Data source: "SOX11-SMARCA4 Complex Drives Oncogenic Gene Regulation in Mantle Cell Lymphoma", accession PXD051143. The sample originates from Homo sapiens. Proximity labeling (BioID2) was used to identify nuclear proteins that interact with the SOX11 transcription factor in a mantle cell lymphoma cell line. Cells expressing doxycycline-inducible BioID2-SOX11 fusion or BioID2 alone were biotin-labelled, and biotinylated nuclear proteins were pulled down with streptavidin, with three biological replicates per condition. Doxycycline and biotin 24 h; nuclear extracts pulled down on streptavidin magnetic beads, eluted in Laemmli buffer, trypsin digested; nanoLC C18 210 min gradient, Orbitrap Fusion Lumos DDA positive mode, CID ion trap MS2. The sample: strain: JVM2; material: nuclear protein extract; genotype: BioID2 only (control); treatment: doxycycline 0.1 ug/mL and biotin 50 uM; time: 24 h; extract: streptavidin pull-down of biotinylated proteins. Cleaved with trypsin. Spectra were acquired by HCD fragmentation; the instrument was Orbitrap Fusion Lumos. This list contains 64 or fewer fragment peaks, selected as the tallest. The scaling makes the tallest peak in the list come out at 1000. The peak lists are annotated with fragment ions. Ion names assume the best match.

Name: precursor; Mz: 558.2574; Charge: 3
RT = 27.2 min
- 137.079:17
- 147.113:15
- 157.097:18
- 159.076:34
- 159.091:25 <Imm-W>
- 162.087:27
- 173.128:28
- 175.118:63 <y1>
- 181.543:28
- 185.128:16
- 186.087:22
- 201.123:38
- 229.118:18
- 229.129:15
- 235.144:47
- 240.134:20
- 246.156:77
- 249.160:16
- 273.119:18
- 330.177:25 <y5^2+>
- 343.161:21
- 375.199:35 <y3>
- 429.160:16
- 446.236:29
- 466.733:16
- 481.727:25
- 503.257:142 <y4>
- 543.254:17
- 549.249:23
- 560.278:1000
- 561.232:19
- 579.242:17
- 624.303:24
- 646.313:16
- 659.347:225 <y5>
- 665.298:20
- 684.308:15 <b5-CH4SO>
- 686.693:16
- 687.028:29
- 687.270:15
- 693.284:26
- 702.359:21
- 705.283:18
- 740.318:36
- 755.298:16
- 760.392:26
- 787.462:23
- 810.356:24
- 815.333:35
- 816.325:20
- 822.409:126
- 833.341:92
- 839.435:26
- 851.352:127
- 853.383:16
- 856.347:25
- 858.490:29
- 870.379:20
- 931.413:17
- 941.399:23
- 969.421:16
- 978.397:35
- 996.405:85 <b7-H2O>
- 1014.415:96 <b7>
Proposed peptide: WREM[Oxidation]EEHRQAER
Posterior probability: 80%
Close rivals: -